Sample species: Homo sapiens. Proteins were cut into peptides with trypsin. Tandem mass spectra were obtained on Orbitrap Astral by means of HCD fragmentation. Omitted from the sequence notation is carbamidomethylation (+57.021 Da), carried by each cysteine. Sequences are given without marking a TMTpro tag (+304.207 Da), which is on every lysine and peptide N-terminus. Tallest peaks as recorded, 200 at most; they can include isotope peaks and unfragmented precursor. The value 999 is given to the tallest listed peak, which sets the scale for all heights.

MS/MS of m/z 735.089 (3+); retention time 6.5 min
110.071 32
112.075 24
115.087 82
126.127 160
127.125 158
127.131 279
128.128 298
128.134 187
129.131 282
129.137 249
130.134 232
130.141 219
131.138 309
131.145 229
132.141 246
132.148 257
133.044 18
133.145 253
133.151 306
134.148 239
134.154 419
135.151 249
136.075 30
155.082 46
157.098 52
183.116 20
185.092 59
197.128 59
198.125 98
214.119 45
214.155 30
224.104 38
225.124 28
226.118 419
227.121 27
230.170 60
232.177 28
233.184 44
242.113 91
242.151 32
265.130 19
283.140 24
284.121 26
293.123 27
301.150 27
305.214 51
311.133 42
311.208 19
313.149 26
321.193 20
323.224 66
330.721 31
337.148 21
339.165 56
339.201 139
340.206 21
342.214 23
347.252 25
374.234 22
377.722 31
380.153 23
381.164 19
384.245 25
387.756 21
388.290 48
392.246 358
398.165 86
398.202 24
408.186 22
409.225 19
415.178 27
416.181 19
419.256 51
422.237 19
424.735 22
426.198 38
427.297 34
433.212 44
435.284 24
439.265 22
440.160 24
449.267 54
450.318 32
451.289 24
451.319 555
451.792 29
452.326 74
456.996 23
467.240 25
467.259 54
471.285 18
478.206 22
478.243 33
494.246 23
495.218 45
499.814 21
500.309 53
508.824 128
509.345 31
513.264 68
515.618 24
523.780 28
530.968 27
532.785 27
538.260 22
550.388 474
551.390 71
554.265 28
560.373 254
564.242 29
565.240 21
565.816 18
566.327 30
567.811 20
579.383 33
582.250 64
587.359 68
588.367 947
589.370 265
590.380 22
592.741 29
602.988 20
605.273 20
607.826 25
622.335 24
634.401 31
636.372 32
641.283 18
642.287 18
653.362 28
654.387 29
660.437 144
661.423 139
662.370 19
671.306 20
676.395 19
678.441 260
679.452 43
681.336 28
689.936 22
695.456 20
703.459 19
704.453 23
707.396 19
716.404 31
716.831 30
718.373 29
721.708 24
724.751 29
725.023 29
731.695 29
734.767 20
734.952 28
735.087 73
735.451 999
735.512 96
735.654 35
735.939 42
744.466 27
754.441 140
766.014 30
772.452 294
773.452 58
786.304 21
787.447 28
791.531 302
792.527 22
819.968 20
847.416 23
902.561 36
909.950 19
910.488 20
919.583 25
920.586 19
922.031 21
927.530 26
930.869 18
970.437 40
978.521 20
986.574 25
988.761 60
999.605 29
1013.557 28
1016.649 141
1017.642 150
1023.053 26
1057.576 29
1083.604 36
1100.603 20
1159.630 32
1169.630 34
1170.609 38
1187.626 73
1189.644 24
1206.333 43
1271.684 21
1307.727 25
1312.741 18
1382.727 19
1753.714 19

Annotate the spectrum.
| m/z | ion |
|---|---|
| 451.319 | y1 |
| 550.388 | y2 |
| 678.441 | y3 |
| 791.531 | y4 |
| 919.583 | y5 |
| 1016.649 | y6 |
| 508.824 | y6²⁺ |
| 716.404 | y11²⁺ |
| 392.246 | b1 |
| 588.367 | b3 |
| 772.452 | b5 |
| 1013.557 | b8 |
| 1187.626 | b10 |
| 660.437 | y3-H2O |
| 661.423 | y3-NH3 |
| 387.756 | y4-NH3²⁺ |
| 902.561 | y5-NH3 |
| 999.605 | y6-NH3 |
| 500.309 | y6-NH3²⁺ |
| 471.285 | b2-H2O |
| 754.441 | b5-H2O |
| 560.373 | a3 |
| 1159.630 | a10 |
| 735.087 | parent³⁺ |
| 155.082 | internal PG |
| 157.098 | internal PS-CO |
| 185.092 | internal PS |
| 197.128 | internal PV |
| 198.125 | internal PQ-CO |
| 214.155 | internal QL-CO |
| 224.104 | internal SPG-H2O |
| 226.118 | internal PQ |
| 242.113 | internal SPG |
| 242.151 | internal QL |
| 313.149 | internal SPQ |
| 339.165 | internal PSPG |
| 339.201 | internal PQL |
| 426.198 | internal PSPGS |
| 467.259 | internal PQLQ |
| 566.327 | internal PQLQV |
| 305.214 | tag ion |
| 126.127 | reporter |
| 127.125 | reporter |
| 127.131 | reporter |
| 128.128 | reporter |
| 128.134 | reporter |
| 129.131 | reporter |
| 129.137 | reporter |
| 130.134 | reporter |
| 130.141 | reporter |
| 131.138 | reporter |
| 131.145 | reporter |
| 132.141 | reporter |
| 132.148 | reporter |
| 133.145 | reporter |
| 133.151 | reporter |
| 134.148 | reporter |
| 134.154 | reporter |
| 135.151 | reporter |
| 227.121 | internal PQ+i |
| 340.206 | internal PQL+i |
| 452.326 | y1+i |
| 551.390 | y2+i |
| 589.370 | b3+i |
| 773.452 | b5+i |
| 792.527 | y4+i |
| 920.586 | y5+i |

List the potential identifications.
SPVPSPGSSSPQLQVK
Posterior probability: 0.99